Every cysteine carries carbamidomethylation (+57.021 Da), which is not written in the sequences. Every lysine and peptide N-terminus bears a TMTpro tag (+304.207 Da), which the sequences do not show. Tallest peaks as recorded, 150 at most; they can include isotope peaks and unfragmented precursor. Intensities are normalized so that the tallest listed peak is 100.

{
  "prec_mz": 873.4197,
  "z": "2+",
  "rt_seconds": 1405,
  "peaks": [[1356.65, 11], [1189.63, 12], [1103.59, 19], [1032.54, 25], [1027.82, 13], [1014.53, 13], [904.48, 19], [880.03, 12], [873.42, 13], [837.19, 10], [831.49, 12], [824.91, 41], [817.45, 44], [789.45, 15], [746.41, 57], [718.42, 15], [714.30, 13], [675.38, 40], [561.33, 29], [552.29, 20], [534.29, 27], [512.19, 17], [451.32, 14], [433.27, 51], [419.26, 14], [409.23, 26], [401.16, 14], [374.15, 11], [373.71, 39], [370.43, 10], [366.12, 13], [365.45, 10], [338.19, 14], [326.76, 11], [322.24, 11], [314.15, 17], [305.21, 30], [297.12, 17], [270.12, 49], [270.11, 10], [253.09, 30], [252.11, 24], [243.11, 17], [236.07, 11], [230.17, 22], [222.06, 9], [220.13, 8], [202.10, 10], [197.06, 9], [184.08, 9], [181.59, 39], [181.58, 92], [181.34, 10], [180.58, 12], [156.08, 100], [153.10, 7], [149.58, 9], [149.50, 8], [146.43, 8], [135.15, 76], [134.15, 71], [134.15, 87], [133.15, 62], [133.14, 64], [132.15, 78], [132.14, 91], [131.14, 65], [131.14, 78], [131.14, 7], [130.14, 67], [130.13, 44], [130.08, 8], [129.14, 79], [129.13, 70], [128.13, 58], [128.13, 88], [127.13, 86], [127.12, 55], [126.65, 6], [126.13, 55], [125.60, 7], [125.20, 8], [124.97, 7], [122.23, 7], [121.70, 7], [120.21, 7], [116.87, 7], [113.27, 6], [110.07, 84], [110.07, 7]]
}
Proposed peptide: QQNAASQANQMNH [very high, 99%]
PTMs: only the fixed ones
Share of listed intensity explained: 75%
Protein: Polyadenylate-binding protein (PF3D7_1224300, Q8I5H4)
Protein positions: 727-739
Species: Plasmodium falciparum
Precursor neutral mass: 1744.825 Da
Peak identities:
y1 156.08
y2 270.12
y3 401.16
y6 714.30
b1 433.27
b2 561.33
b3 675.38
b4 746.41
b5 817.45
b6 904.48
b7 1032.54
b8 1103.59
y2-18 252.11
y2-17 253.09
y4-17 512.19
b7-18 1014.53
a4 718.42
a5 789.45
prec^2 873.42
internal-QN 243.11
internal-QNA 314.15
internal-NQM 374.15
immonium H 110.07
whole tag 305.21
reporter ion 126.13
reporter ion 127.12
reporter ion 127.13
reporter ion 128.13
reporter ion 128.13
reporter ion 129.13
reporter ion 129.14
reporter ion 130.13
reporter ion 130.14
reporter ion 131.14
reporter ion 131.14
reporter ion 131.14
reporter ion 132.14
reporter ion 132.15
reporter ion 133.14
reporter ion 133.15
reporter ion 134.15
reporter ion 134.15
reporter ion 135.15

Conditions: Sample species: Plasmodium falciparum 3D7. The sample: strain: 3D7; material: schizonts; treatment: compound 2 for 2 h then washout for 15 min; extract: phosphopeptides (SMOAC TiO2 and Fe-NTA), high pH reversed-phase fraction; tmt mix: PKG-GFP control, pkg T695A and pkg T695E lines (rapamycin treated), 3 biological x 2 technical replicates; fraction: 4. Protease: trypsin. Spectra from Orbitrap Eclipse, fragmentation method HCD.